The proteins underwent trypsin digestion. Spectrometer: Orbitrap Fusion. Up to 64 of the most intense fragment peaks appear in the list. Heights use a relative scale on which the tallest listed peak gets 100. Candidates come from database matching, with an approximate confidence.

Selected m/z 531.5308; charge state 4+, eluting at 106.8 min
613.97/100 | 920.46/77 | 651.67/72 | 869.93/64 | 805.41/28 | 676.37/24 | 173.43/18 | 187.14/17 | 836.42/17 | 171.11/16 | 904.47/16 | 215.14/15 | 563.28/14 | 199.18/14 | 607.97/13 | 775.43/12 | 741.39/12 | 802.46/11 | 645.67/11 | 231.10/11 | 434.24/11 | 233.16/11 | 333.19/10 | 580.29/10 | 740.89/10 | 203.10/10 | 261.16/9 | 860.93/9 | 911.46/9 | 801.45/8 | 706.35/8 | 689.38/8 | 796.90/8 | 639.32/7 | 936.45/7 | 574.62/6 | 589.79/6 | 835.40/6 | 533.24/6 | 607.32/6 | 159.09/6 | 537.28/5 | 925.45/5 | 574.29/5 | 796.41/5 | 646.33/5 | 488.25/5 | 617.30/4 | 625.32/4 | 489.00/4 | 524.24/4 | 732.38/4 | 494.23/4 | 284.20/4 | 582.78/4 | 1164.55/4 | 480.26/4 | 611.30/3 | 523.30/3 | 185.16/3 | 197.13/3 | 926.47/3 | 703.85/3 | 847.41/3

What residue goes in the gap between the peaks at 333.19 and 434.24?
Here the gap is 101.05, a match for threonine (T) with its residue mass of 101.05.

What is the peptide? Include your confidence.
GLITEEERYKEVIETWK
Chance of being right: 99%

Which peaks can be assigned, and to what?
613.97: y14^3+; 920.46: y14^2+; 651.67: y15^3+; 869.93: y13^2+; 805.41: y12^2+; 676.37: y5; 187.14: internal IT-CO; 836.42: b14-H2O^2+; 171.11: b2; 904.47: y7; 215.14: internal IT; 563.28: y4; 775.43: y6; 741.39: y11^2+ isotope; 231.10: internal TE; 434.24: y3; 333.19: y2; 580.29: y13^3+; 740.89: y11^2+; 203.10: internal TE-CO; 860.93: y13-H2O^2+; 796.90: y12-NH3^2+; 159.09: imm W; 537.28: y12^3+; 796.41: y12-H2O^2+; 625.32: b6-H2O; 489.00: y15^4+; 732.38: y11-NH3^2+; 284.20: b3; 197.13: internal IT-H2O